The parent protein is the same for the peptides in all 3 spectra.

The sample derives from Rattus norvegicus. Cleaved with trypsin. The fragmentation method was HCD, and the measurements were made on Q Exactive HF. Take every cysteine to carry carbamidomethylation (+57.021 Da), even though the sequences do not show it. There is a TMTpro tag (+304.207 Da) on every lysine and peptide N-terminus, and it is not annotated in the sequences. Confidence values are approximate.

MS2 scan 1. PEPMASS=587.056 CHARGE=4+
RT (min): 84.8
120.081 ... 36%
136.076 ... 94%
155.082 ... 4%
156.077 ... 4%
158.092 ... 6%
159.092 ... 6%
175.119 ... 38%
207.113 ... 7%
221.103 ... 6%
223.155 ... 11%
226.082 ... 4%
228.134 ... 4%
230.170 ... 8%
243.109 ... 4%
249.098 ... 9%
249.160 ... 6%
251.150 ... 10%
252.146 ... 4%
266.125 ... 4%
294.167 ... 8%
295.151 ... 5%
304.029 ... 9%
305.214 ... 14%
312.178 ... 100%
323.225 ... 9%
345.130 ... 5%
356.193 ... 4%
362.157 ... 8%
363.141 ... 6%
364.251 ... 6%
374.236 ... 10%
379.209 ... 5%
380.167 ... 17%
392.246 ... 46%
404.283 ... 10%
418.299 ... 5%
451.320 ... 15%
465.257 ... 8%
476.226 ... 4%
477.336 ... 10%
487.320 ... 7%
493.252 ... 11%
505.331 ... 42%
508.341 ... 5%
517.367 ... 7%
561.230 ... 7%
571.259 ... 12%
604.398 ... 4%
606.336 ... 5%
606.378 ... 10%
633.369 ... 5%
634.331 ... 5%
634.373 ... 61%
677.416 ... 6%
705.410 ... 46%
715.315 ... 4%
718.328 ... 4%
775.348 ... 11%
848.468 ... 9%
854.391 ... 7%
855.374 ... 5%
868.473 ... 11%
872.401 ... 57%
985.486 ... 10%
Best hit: SLEAYLNQHLPGFGSDHR
Estimated confidence: very high
Lower-ranked matches: n/a
Annotated peaks:
- 120.081: imm F
- 136.076: imm Y
- 155.082: internal-PG
- 158.092: y_1-NH3
- 175.119: y_1
- 223.155: internal-HL-CO
- 228.134: internal-LN
- 243.109: internal-NQ
- 251.150: internal-HL
- 266.125: internal-QH
- 294.167: y_2-H2O
- 295.151: y_2-NH3
- 305.214: whole tag
- 312.178: y_2
- 356.193: internal-LNQ
- 364.251: a_1
- 379.209: internal-QHL
- 380.167: internal-NQH
- 392.246: b_1
- 477.336: a_2
- 487.320: b_2-H2O
- 493.252: internal-LNQH
- 505.331: b_2
- 561.230: internal-PGFGSD
- 571.259: y_5
- 606.378: a_3
- 634.373: b_3
- 677.416: a_4
- 705.410: b_4
- 718.328: y_6
- 775.348: y_7
- 854.391: y_8-H2O
- 855.374: y_8-NH3
- 868.473: b_5
- 872.401: y_8
- 985.486: y_9

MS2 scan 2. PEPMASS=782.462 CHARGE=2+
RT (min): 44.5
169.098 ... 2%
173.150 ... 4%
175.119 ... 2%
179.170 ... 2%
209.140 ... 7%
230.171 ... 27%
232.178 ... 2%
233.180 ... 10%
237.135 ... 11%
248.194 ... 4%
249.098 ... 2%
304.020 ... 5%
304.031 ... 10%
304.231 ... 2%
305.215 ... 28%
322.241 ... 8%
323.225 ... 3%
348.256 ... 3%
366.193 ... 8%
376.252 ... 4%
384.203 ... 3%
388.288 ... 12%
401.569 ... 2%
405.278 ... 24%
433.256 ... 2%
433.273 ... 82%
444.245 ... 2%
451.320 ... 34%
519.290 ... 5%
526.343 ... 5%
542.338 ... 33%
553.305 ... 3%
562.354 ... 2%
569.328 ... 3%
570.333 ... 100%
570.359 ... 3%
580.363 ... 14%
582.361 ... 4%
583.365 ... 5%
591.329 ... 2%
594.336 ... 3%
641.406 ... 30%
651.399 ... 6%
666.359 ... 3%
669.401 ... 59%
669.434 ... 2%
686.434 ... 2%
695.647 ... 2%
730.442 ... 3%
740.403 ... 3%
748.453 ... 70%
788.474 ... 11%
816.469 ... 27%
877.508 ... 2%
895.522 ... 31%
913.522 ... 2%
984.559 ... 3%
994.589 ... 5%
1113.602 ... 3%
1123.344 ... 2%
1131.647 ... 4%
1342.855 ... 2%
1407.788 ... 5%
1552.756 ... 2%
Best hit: QHVFPAEK
Estimated confidence: very high
Lower-ranked matches: n/a
Annotated peaks:
- 169.098: internal-PA
- 209.140: internal-HV-CO
- 237.135: internal-HV
- 305.215: whole tag
- 384.203: internal-HVF
- 405.278: a_1
- 433.273: b_1
- 451.320: y_1
- 542.338: a_2
- 553.305: b_2-NH3
- 562.354: y_2-H2O
- 570.333: b_2
- 580.363: y_2
- 641.406: a_3
- 651.399: y_3
- 669.401: b_3
- 730.442: y_4-H2O
- 748.453: y_4
- 788.474: a_4
- 816.469: b_4
- 877.508: y_5-H2O
- 895.522: y_5
- 913.522: b_5
- 984.559: b_6
- 994.589: y_6
- 1113.602: b_7
- 1131.647: y_7

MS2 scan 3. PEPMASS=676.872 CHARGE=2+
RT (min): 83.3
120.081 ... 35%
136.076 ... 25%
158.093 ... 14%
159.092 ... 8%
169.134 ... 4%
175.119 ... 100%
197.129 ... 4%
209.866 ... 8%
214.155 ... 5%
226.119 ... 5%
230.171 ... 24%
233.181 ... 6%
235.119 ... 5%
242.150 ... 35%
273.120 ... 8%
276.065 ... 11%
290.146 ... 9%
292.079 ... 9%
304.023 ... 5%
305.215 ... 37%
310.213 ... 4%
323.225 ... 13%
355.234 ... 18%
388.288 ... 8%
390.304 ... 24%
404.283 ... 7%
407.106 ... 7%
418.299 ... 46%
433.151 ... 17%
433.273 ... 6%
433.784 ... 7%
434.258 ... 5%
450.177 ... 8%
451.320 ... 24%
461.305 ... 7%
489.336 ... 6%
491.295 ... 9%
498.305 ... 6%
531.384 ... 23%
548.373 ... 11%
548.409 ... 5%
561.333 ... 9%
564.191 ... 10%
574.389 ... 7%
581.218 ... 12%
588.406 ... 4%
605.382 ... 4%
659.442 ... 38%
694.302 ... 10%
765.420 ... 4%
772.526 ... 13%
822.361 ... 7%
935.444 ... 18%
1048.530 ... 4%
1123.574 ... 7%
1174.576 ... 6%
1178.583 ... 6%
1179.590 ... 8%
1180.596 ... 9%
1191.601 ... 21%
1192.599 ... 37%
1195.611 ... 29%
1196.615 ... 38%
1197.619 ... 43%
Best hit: ILQIMCDR
Estimated confidence: very high
Lower-ranked matches: n/a
Annotated peaks:
- 158.093: y_1-NH3
- 175.119: y_1
- 273.120: y_2-NH3
- 290.146: y_2
- 305.215: whole tag
- 355.234: internal-LQI
- 390.304: a_1
- 407.106: internal-MCD
- 418.299: b_1
- 433.151: y_3-NH3
- 450.177: y_3
- 531.384: b_2
- 564.191: y_4-NH3
- 581.218: y_4
- 659.442: b_3
- 694.302: y_5
- 772.526: b_4
- 822.361: y_6
- 935.444: y_7

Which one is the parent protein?
Acyl-CoA dehydrogenase family member 11 (Acad11, B3DMA2).

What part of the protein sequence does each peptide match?
SLEAYLNQHLPGFGSDHR (22-39), QHVFPAEK (391-398), ILQIMCDR (645-652).

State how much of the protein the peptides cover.
4% coverage, from 34 of 779 residues.